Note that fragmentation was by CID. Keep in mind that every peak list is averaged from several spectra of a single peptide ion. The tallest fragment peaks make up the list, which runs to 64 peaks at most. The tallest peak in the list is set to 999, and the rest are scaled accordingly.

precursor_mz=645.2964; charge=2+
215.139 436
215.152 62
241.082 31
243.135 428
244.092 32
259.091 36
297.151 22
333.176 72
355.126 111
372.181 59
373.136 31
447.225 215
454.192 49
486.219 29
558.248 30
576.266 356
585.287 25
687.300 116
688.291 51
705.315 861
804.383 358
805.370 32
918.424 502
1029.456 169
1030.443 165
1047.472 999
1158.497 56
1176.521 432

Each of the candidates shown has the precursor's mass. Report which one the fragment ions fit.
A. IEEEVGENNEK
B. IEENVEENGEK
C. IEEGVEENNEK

Answer: B
Matched b and y ion counts: 5 for A, 12 for B and 5 for C.

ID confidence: confident
Annotation:
333.176,y3
447.225,y4
576.266,y5
705.315,y6
804.383,y7
918.424,y8
1047.472,y9
1176.521,y10
243.135,b2
372.181,b3
486.219,b4
585.287,b5
558.248,y5-H2O
687.300,y6-H2O
688.291,y6-NH3
1029.456,y9-H2O
1030.443,y9-NH3
1158.497,y10-H2O
215.139,a2
241.082,internal-EE-H2O
244.092,internal-EN
259.091,internal-EE
355.126,internal-EEN-H2O
373.136,internal-EEN